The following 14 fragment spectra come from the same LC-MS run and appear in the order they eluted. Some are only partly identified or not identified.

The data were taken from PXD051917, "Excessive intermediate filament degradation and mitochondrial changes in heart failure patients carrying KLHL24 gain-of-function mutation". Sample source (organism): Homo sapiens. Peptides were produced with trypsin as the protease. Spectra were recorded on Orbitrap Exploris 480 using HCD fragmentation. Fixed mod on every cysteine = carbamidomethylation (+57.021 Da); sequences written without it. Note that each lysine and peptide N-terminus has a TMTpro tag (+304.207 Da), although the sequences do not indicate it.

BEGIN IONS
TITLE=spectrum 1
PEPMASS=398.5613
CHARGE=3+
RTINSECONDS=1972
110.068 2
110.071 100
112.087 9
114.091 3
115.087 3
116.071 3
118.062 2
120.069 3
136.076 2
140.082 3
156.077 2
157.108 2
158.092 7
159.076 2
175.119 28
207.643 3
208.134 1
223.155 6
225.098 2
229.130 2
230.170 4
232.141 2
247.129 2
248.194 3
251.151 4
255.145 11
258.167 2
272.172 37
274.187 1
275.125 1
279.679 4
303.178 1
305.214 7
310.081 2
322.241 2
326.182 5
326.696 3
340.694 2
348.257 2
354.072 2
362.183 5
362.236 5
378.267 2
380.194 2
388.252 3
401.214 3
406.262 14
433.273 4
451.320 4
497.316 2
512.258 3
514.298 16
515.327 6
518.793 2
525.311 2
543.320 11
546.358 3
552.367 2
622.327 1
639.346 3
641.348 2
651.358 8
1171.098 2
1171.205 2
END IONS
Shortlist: {"THHIEPR": "99%"}
Matched peaks: Imm-H 110.071 | Imm-R-NH3 112.087 | y1-H2O 157.108 | y1-NH3 158.092 | y1 175.119 | internal HI-CO 223.155 | internal HH-CO 247.129 | internal HI 251.151 | y2-NH3 255.145 | y2 272.172 | internal HH 275.125 | tag ion 305.214 | y5²⁺ 326.182 | b3²⁺ 340.694 | internal HIE-H2O 362.183 | a1 378.267 | internal HIE 380.194 | y3 401.214 | b1 406.262 | y4 514.298 | a2 515.327 | b2-H2O 525.311 | b2 543.320 | y5 651.358

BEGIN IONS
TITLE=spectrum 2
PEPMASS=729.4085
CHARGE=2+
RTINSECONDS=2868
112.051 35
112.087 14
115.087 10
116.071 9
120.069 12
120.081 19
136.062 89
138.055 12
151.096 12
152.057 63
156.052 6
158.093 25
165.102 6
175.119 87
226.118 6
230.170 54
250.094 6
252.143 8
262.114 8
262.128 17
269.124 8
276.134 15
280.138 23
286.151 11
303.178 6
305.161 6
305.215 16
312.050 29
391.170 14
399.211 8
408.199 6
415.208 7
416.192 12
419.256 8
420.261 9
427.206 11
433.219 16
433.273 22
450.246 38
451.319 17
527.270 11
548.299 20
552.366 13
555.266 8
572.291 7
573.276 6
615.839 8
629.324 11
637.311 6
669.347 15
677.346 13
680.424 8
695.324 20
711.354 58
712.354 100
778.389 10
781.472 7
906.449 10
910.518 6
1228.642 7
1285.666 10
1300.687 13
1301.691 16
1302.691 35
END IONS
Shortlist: {"QDETQTK": "90%"}
Matched peaks: tag ion 305.215 | b1 433.273 | y1 451.319 | b2 548.299 | y2 552.366 | b3 677.346 | y3 680.424 | b4 778.389 | y4 781.472 | b5 906.449 | y5 910.518

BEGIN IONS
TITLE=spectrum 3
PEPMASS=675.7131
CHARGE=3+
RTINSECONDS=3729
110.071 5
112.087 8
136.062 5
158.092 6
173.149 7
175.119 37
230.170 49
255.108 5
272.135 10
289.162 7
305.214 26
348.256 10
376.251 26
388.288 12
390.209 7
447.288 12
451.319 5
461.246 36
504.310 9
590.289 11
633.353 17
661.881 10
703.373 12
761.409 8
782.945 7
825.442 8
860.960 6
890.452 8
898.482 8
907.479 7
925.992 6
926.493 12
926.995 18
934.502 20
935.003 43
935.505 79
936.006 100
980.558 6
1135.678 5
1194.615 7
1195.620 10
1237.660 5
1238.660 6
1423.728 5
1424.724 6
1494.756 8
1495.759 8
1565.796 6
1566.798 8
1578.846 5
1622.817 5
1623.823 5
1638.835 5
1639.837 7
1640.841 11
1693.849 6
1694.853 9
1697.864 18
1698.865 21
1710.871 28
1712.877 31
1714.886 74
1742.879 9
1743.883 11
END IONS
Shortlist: {"AAGEQEKLEATNR": "99%"}
Matched peaks: Imm-R-NH3 112.087 | y1-NH3 158.092 | y1 175.119 | y2-NH3 272.135 | y2 289.162 | tag ion 305.214 | a1 348.256 | b1 376.251 | y3 390.209 | b2 447.288 | y4 461.246 | b3 504.310 | y5 590.289 | b4 633.353 | b7²⁺ 661.881 | y6 703.373 | b5 761.409 | b9²⁺ 782.945 | y12²⁺ 825.442 | b6 890.452 | y7 1135.678 | y11 1578.846

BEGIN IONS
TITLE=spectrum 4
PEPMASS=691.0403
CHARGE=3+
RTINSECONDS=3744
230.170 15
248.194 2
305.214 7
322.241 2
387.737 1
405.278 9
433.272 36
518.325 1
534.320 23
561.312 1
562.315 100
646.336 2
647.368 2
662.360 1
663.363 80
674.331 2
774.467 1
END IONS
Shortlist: {"GPQDGNQQPAPPEK": "60%"}
Matched peaks: tag ion 305.214 | y4²⁺ 387.737 | y4 774.467

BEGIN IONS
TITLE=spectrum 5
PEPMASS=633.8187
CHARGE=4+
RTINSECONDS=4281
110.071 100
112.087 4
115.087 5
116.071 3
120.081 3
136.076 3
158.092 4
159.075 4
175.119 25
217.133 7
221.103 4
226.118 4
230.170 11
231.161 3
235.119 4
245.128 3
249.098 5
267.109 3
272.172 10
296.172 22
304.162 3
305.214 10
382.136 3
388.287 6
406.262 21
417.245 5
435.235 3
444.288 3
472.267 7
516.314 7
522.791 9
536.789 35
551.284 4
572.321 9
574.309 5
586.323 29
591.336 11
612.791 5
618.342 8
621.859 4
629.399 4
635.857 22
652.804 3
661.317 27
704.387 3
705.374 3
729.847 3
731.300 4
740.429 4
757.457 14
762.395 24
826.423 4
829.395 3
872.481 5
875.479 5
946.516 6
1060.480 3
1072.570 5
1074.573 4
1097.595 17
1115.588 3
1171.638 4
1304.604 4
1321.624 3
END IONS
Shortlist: {"TPDSGLAQHPFQNEDYRPR": "99%"}
Matched peaks: Imm-H 110.071 | Imm-R-NH3 112.087 | Imm-F 120.081 | Imm-Y 136.076 | y1-NH3 158.092 | y1 175.119 | internal PF-CO 217.133 | internal HP 235.119 | internal PF 245.128 | y2 272.172 | y4²⁺ 296.172 | tag ion 305.214 | b1 406.262 | y4-NH3 574.309 | y4 591.336 | y9²⁺ 612.791 | b3 618.342 | y10-NH3²⁺ 652.804 | y10²⁺ 661.317 | b4 705.374 | y11²⁺ 729.847 | internal PFQNED 731.300 | b5 762.395 | y13²⁺ 829.395 | b6 875.479 | b7 946.516 | y8-NH3 1060.480 | b8 1074.573 | y10-NH3 1304.604 | y10 1321.624

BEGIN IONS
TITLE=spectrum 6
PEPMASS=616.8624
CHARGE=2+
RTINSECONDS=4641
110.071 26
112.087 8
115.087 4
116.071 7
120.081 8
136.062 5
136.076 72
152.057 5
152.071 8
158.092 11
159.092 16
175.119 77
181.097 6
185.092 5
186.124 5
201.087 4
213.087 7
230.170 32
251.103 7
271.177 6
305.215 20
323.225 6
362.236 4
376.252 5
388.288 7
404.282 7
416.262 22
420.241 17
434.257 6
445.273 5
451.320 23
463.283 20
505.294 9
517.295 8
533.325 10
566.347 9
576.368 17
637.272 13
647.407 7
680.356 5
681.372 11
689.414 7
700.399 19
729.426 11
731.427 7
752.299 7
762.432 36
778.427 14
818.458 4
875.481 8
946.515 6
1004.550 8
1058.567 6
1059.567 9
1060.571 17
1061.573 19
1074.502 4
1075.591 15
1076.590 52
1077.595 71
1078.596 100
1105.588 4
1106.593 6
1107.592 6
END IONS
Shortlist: {"VEPTVLDR": "90%"}
Matched peaks: Imm-R-NH3 112.087 | y1-NH3 158.092 | y1 175.119 | tag ion 305.215 | b1 404.282 | b2 533.325 | y6 700.399 | b4 731.427

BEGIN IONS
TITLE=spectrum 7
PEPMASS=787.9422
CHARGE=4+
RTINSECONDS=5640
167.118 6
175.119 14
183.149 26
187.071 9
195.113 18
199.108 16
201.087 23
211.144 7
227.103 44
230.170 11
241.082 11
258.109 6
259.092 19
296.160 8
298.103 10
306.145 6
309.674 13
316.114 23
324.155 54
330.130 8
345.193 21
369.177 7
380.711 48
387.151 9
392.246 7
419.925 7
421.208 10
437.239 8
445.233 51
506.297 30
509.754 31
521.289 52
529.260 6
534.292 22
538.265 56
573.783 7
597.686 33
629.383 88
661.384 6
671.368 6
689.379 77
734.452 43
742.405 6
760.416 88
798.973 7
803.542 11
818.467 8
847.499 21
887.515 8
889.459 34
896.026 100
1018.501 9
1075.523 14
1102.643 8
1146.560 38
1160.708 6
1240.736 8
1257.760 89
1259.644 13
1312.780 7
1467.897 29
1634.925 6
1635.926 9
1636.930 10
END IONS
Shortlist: {"SEPAAEEGALVPPEPIPGTAQPVKR": "99%"}
Matched peaks: internal PP-CO 167.118 | y1 175.119 | internal PI-CO 183.149 | internal EG 187.071 | internal PP 195.113 | internal EP-CO 199.108 | internal AE 201.087 | internal PI 211.144 | internal EP 227.103 | internal EE-H2O 241.082 | internal EGA 258.109 | internal EE 259.092 | internal EEG-H2O 298.103 | internal PPE-H2O 306.145 | internal EEG 316.114 | internal PPE 324.155 | internal AEE 330.130 | internal EPAA 369.177 | internal AEEG 387.151 | b1 392.246 | y9³⁺ 419.925 | internal PPEP 421.208 | internal PEPI 437.239 | b2 521.289 | internal PPEPI 534.292 | y14³⁺ 597.686 | y9²⁺ 629.383 | a4 661.384 | b4-H2O 671.368 | b4 689.379 | y11²⁺ 734.452 | b5-H2O 742.405 | b5 760.416 | y12²⁺ 798.973 | y4 803.542 | y13²⁺ 847.499 | y14-NH3²⁺ 887.515 | b6 889.459 | y14²⁺ 896.026 | b7 1018.501 | b8 1075.523 | b9 1146.560 | y8 1160.708 | y9-NH3 1240.736 | y9 1257.760 | b10 1259.644 | y11 1467.897

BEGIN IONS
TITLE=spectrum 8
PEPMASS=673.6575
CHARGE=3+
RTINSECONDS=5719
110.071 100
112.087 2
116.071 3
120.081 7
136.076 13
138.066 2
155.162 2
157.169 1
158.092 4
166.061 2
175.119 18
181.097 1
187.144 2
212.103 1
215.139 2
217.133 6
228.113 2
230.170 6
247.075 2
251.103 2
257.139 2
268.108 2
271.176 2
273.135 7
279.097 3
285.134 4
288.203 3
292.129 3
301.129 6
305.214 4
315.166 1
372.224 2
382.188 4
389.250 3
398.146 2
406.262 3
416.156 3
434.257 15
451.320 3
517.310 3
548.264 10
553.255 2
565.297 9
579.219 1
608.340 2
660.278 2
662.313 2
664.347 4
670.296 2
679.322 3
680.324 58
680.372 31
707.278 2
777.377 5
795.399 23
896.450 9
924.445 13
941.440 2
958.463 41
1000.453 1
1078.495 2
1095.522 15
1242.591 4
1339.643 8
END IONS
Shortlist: {"EMDPFHYDYQTLR": "99%"}
Matched peaks: Imm-H 110.071 | Imm-R-NH3 112.087 | Imm-F 120.081 | Imm-Y 136.076 | y1-NH3 158.092 | y1 175.119 | internal TL-CO 187.144 | internal TL 215.139 | internal MD 247.075 | internal YD-CO 251.103 | internal FH-CO 257.139 | y2-NH3 271.176 | internal HY-CO 273.135 | internal YD 279.097 | internal FH 285.134 | y2 288.203 | internal YQ 292.129 | internal HY 301.129 | tag ion 305.214 | y3-NH3 372.224 | internal PFH 382.188 | y3 389.250 | a1 406.262 | internal HYD 416.156 | b1 434.257 | y4 517.310 | y8²⁺ 548.264 | b2 565.297 | internal HYDY 579.219 | internal PFHYD 660.278 | b3-H2O 662.313 | b8²⁺ 670.296 | b3 680.324 | y5 680.372 | b4 777.377 | y6 795.399 | a5 896.450 | b5 924.445 | y7-NH3 941.440 | y7 958.463 | y8-NH3 1078.495 | y8 1095.522 | y9 1242.591 | y10 1339.643

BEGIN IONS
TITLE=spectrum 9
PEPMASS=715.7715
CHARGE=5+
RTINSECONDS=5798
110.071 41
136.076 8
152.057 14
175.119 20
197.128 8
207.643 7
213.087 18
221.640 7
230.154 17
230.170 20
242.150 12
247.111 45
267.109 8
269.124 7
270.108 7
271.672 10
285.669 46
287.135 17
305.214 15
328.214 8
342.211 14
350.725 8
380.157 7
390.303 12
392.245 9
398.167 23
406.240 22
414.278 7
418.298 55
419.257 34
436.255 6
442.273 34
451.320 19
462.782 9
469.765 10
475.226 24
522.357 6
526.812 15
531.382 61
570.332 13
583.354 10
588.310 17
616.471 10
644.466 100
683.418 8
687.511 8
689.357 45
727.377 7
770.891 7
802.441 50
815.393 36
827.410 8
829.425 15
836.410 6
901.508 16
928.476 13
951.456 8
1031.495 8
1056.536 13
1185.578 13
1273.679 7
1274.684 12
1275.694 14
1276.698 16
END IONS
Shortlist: {"HQLQLQLLEHETEMSGELTDSDKER": "99%"}
Matched peaks: Imm-H 110.071 | y1 175.119 | b1²⁺ 221.640 | b2²⁺ 285.669 | y2-NH3 287.135 | tag ion 305.214 | b3²⁺ 342.211 | b4²⁺ 406.240 | a1 414.278 | b1 442.273 | b5²⁺ 462.782 | y5²⁺ 469.765 | b6²⁺ 526.812 | b2 570.332 | b7²⁺ 583.354 | b3 683.418 | y10²⁺ 727.377 | y11²⁺ 770.891 | y12-H2O²⁺ 827.410 | y12²⁺ 836.410 | y14²⁺ 951.456

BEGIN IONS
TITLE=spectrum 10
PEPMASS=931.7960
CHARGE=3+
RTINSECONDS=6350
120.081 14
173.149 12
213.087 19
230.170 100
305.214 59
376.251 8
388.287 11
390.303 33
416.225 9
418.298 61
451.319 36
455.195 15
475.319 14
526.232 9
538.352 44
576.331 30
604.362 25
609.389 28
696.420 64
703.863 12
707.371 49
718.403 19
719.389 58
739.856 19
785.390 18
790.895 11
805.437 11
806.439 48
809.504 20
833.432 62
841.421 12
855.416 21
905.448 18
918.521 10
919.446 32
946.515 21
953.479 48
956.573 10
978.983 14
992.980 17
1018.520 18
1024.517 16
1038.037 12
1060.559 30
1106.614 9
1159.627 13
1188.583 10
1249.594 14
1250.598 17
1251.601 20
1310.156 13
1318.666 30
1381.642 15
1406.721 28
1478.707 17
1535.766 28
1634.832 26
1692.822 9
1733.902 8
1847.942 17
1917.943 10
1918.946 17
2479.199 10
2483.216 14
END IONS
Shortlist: {"AAEMVPDLPSPPMEAPAPASNPSGR": "90%"}
Matched peaks: tag ion 305.214 | b1 376.251 | y4 416.225 | b3 576.331 | b4 707.371 | y15²⁺ 739.856 | y8 785.390 | b5 806.439 | y10 953.479 | b7 1018.520 | y11 1024.517 | y14 1381.642 | y15 1478.707

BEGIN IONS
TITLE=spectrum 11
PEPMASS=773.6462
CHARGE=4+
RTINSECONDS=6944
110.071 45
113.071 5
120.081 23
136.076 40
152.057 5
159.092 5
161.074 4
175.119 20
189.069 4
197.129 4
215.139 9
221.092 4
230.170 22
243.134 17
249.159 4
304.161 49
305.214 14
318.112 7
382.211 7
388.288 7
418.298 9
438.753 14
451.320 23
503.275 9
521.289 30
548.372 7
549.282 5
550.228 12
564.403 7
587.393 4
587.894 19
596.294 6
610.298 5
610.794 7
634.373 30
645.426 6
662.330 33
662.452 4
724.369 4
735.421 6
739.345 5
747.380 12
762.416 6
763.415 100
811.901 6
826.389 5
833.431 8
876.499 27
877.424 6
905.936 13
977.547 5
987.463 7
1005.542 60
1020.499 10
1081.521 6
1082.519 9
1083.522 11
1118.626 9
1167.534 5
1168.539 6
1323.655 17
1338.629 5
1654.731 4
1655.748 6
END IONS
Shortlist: {"TDIELEIYGMEGIPEKDMDER": "90%"}
Matched peaks: Imm-Y 136.076 | internal GM-CO 161.074 | y1 175.119 | internal GM 189.069 | internal IE-CO 215.139 | internal YG 221.092 | internal IE 243.134 | y2 304.161 | tag ion 305.214 | internal GME 318.112 | b2-H2O 503.275 | b2 521.289 | y6²⁺ 549.282 | y4 550.228 | b3 634.373 | y8²⁺ 662.330 | a4 735.421 | y10²⁺ 747.380 | b4 763.415 | y11²⁺ 811.901 | b5 876.499 | y12²⁺ 877.424 | y13²⁺ 905.936 | a6 977.547 | y14²⁺ 987.463 | b6 1005.542 | internal PEKDMD 1020.499 | b7 1118.626 | y8 1323.655

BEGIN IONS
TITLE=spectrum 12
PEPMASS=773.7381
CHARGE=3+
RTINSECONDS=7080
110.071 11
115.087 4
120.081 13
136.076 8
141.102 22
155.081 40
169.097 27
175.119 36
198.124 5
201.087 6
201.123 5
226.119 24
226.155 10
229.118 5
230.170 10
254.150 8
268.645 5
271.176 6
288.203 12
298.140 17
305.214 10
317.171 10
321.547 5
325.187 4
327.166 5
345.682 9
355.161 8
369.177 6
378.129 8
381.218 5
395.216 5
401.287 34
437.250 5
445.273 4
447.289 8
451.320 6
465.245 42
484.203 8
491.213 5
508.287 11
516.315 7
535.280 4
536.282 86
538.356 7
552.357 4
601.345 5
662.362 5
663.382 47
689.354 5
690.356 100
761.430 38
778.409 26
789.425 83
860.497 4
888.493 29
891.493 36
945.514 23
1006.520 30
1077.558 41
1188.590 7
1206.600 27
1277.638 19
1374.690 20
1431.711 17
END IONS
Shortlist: {"CAPGVVGPAEADIDFDIIR": "99%"}
Matched peaks: Imm-F 120.081 | internal AP-CO 141.102 | internal PG 155.081 | internal AP 169.097 | y1 175.119 | internal AE 201.087 | internal DI-CO 201.123 | internal APG 226.119 | internal DI 229.118 | internal PGV 254.150 | y2-NH3 271.176 | y2 288.203 | internal PAE 298.140 | tag ion 305.214 | internal APGV 325.187 | internal GPAE 355.161 | internal PAEA 369.177 | internal DFD 378.129 | y3 401.287 | a1 437.250 | b1 465.245 | internal PAEAD 484.203 | internal DIDF 491.213 | a2 508.287 | y4 516.315 | b2 536.282 | a4 662.362 | y5 663.382 | b4 690.356 | a5 761.430 | y6 778.409 | b5 789.425 | a6 860.497 | b6 888.493 | y7 891.493 | b7 945.514 | y8 1006.520 | y9 1077.558 | y10-H2O 1188.590 | y10 1206.600 | y11 1277.638 | y12 1374.690 | y13 1431.711

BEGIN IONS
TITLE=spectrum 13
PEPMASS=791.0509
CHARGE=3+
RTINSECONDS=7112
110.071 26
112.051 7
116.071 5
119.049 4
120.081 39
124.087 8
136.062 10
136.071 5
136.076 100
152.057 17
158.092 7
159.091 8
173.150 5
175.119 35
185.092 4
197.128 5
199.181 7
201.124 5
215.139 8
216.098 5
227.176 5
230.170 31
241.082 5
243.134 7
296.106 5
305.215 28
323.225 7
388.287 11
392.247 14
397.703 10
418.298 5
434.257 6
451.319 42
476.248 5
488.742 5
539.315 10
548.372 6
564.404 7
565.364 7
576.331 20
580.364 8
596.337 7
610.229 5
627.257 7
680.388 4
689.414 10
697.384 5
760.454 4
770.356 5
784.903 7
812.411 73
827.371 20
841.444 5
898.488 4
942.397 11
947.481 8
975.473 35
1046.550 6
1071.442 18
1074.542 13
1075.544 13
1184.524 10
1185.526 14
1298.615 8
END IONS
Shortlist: {"SFGTDYVILEDSICYER": "99%"}
Matched peaks: Imm-F 120.081 | Imm-Y 136.076 | y1-NH3 158.092 | y1 175.119 | internal IL-CO 199.181 | internal SI 201.124 | internal LE-CO 215.139 | internal IL 227.176 | internal LE 243.134 | tag ion 305.215 | b1 392.247 | b2 539.315 | b3 596.337 | y4-NH3 610.229 | y4 627.257 | b4 697.384 | b5 812.411 | y6 827.371 | y7 942.397 | a6 947.481 | b6 975.473 | a7 1046.550 | y8 1071.442 | b7 1074.542 | b7 iso1 1075.544 | y9 1184.524 | y9 iso1 1185.526

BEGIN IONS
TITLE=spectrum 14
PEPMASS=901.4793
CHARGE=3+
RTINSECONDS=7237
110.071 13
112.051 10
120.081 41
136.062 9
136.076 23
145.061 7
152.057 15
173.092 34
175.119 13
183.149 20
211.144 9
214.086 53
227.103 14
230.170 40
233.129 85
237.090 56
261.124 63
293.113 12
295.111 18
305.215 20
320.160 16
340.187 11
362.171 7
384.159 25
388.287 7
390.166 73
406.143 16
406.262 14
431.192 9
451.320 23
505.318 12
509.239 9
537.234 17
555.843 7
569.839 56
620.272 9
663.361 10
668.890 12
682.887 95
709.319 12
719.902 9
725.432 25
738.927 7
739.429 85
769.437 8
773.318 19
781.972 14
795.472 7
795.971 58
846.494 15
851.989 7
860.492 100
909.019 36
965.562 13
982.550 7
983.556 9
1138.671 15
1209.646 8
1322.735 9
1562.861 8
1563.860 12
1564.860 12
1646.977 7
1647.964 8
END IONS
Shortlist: {"TNGKEPELLEPIPYEFM(ox)A": "99%"}
Matched peaks: Imm-F 120.081 | Imm-Y 136.076 | y2-CH4SO 173.092 | internal PI-CO 183.149 | internal PI 211.144 | internal EP 227.103 | internal PY-CO 233.129 | y2 237.090 | internal PY 261.124 | internal YE 293.113 | internal FM(ox) 295.111 | tag ion 305.215 | y3-CH4SO 320.160 | internal PEL 340.187 | y3 384.159 | internal PYE 390.166 | b1 406.262 | b4²⁺ 505.318 | internal PYEF 537.234 | b5²⁺ 569.839 | b7²⁺ 682.887 | y6-CH4SO 709.319 | b8²⁺ 739.429 | y6 773.318 | b9²⁺ 795.971 | b10²⁺ 860.492 | b11²⁺ 909.019 | b12²⁺ 965.562 | b5 1138.671